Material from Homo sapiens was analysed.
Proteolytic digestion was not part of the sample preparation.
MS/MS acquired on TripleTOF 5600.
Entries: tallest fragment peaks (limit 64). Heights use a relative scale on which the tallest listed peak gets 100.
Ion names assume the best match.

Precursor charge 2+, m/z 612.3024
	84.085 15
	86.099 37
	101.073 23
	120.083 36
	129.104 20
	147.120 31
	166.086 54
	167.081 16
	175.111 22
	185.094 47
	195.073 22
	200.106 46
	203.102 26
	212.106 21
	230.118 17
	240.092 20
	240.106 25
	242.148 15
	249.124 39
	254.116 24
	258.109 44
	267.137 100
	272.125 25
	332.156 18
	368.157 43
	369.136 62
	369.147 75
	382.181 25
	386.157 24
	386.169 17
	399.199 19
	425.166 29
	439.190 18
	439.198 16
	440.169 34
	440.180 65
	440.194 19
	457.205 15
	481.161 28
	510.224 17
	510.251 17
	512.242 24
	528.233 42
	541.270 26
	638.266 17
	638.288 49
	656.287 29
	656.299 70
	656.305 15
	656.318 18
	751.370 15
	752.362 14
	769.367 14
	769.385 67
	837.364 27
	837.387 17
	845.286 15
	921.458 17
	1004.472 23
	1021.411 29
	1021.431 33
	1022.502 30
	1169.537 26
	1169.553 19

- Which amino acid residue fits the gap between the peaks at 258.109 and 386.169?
  The interval measures 128.060 and matches glutamine (Q), residue mass 128.059.

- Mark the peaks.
    166.086 y1 +F
  267.137 y2 +T
  258.109 b2 +QE
  386.169 b3 +Q
  457.205 b4 +A
  528.233 b5 +A
  656.299 b6 +Q
  769.385 b7 +L
  249.124 y2-H2O
  368.157 b3-H2O
  369.136 b3-NH3
  439.190 b4-H2O
  440.180 b4-NH3
  510.224 b5-H2O
  638.288 b6-H2O
  751.370 b7-H2O
  752.362 b7-NH3
  101.073 a1
  230.118 a2
  175.111 internal TT-CO
  185.094 internal TT-H2O
  200.106 internal QA
  203.102 internal TT
  242.148 internal QL
  399.199 internal QAAQ
  86.099 L/I immonium
  120.083 F immonium

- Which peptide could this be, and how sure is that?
  QEQAAQLSTTF, probability 99%

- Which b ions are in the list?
  b2, b3, b4, b5, b6 and b7.

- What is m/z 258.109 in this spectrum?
  The peak at m/z 258.109 belongs to b2, i.e. the first 2 residues (QE), charge 1+.

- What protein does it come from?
  Guanylate-binding protein 5 (GBP5, Q96PP8), residues 549 to 559.